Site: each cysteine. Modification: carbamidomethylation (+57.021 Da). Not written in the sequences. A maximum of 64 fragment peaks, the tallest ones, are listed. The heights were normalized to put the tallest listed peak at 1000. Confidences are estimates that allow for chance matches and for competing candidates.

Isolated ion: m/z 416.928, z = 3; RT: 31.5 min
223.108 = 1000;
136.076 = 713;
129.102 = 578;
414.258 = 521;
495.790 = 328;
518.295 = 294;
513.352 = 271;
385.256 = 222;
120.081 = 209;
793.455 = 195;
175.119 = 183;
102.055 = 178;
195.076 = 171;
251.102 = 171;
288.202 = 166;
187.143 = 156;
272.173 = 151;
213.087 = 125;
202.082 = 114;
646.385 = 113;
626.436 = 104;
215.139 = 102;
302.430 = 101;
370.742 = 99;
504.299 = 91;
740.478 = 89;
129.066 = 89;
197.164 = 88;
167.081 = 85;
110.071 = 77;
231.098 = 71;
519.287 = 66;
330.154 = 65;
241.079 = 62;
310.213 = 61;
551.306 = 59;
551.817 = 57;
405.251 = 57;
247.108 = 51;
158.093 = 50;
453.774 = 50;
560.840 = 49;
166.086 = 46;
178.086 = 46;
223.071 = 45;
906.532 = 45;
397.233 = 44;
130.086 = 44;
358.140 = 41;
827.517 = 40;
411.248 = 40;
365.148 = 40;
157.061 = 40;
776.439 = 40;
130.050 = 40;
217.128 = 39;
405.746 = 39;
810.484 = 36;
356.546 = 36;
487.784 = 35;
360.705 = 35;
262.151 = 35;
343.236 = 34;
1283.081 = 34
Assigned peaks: 102.055: immonium E, 120.081: immonium F, 158.093: y_1-NH3, 175.119: y_1, 288.202: y_2, 343.236: b_3, 397.233: y_6²⁺, 411.248: p-NH3³⁺, 453.774: y_7²⁺, 495.790: y_8-NH3²⁺, 504.299: y_8²⁺, 518.295: y_4, 560.840: y_9²⁺, 646.385: y_5, 776.439: y_6-NH3, 793.455: y_6, 906.532: y_7
Likeliest peptide: KLTIFKTELR - confident
Mods: none
Theoretical neutral mass: 1247.7602 Da
Backbone bonds with an ion: 8 of 9
Taxon: Homo sapiens
Measured neutral mass: 1247.762 Da
Order not fixed by the main ion series: T7-E8
Probable co-eluting peptide: EEYSNLKLPR (3+), giving 272.173: y_2, 385.256: y_3, 513.352: y_4, 626.436: y_5, 740.478: y_6

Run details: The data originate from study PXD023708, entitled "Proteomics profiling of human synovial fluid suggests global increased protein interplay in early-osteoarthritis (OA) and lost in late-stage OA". The analysed material came from Homo sapiens. Experimental condition: material: synovial fluid; clinical group: knee osteoarthritis. The proteins underwent trypsin digestion. The measurements used Q Exactive HF-X as the mass spectrometer and HCD for fragmentation.